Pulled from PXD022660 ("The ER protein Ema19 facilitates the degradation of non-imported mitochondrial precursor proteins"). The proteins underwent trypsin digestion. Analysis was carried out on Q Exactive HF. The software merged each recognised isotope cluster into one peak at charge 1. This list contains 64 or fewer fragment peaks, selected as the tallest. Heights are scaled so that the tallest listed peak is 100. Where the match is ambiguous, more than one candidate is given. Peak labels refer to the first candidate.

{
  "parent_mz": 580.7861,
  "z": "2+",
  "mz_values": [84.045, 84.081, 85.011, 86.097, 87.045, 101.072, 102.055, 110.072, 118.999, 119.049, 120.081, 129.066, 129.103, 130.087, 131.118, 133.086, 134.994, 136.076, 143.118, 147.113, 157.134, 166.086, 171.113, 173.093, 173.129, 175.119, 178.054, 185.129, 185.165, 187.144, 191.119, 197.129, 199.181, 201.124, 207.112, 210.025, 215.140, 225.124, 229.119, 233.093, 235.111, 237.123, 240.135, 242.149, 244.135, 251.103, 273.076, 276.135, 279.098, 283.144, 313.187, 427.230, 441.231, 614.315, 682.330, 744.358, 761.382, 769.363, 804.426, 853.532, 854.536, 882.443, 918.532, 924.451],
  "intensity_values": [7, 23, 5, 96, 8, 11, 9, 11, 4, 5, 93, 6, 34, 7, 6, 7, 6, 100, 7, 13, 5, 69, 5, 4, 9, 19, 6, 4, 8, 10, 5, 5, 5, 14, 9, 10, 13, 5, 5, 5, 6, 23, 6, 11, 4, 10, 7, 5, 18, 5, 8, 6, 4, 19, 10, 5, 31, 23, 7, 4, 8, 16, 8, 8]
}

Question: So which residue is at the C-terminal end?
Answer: Phenylalanine (F).

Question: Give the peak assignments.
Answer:
m/z 84.045: Imm-E-H2O
m/z 84.081: Imm-K-NH3
m/z 101.072: Imm-Q
m/z 102.055: Imm-E
m/z 120.081: Imm-F
m/z 136.076: Imm-Y
m/z 166.086: y(1)
m/z 237.123: y(2)
m/z 240.135: b(2)-H2O
m/z 614.315: b(5)
m/z 744.358: b(6)-NH3
m/z 761.382: b(6)
m/z 924.451: b(7)

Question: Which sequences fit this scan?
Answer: KEVEQFYAF (confident, 98%)

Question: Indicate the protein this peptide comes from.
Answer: Zuotin (ZUO1, P32527, Saccharomyces cerevisiae), residues 215 to 223.

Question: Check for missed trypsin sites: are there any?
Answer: 1 missed, following K1.

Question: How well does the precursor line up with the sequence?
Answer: Using the theoretical m/z of 580.7848, one obtains an error of +2.3 ppm.